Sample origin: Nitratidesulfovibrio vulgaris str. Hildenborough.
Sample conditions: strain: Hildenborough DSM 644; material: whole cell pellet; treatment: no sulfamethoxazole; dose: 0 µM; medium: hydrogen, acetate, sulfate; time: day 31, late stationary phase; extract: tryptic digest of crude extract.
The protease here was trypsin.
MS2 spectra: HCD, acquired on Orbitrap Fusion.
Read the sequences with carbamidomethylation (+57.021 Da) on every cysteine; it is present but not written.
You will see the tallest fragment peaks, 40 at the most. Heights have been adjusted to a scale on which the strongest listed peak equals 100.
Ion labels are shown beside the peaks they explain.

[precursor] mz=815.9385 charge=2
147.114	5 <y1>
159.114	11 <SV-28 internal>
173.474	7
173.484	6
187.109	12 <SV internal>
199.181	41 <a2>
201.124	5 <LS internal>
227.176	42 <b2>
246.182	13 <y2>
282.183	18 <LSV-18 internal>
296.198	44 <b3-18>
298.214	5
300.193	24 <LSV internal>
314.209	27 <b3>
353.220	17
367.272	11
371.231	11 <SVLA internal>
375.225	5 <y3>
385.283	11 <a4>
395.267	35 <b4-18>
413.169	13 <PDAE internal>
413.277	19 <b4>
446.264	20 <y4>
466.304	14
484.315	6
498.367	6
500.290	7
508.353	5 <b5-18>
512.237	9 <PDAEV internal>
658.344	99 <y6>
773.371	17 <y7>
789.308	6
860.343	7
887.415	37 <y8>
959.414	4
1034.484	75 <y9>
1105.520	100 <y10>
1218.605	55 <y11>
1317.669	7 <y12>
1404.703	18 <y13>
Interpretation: LLSVLAFNDPDAEVK 99%
Mods: none; Molecular formula: C74H119N17O24; Mass error: +0.6 ppm; Matched intensity: 89%; Bonds covered: 12 of 14; Protein match: Cytochrome d ubiquinol oxidase, subunit I (cydA, Q726A2); Residues: 288-302; Measured neutral mass: 1629.862 Da; Order not shown by the fragments: P10-D11